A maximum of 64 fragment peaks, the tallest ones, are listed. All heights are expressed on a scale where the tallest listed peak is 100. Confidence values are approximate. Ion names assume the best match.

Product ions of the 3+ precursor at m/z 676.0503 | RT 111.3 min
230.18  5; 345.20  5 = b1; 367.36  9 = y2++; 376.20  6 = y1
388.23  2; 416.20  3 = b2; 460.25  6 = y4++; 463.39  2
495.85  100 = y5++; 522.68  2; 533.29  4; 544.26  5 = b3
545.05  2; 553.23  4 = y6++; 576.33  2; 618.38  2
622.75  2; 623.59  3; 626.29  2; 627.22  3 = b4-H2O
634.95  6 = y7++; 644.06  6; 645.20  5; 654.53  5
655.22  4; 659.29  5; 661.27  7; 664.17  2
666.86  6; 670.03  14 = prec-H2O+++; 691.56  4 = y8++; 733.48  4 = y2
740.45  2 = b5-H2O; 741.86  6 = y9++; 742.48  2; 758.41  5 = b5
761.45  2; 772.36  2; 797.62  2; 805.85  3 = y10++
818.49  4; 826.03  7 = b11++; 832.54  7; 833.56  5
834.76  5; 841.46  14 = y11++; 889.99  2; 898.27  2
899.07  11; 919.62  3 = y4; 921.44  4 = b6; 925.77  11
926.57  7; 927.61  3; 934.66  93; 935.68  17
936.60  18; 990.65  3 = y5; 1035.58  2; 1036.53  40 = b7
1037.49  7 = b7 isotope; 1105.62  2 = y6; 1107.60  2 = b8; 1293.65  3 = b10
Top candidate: [+229.1629]-DAQTLYDAGEK[+229.1629]K[+229.1629] (firm)
Modified residues: a TMT 6/10/11-plex tag on the N-terminus, a TMT 6/10/11-plex tag on K11 and a TMT 6/10/11-plex tag on K12
Formula: C81[13C]12H151N18[15N]3O28
Calculated monoisotopic mass: 2025.1351 Da
Explained intensity: 50%
Bonds covered: 10 of 11
Order taken from the database: G9-E10

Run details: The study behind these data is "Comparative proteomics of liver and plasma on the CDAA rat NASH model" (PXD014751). This one is from Rattus norvegicus. The proteins underwent trypsin digestion. Instrument used: Orbitrap Fusion Lumos. Fragmentation used: CID. Fragments were measured at unit resolution, so match them within 0.5 m/z.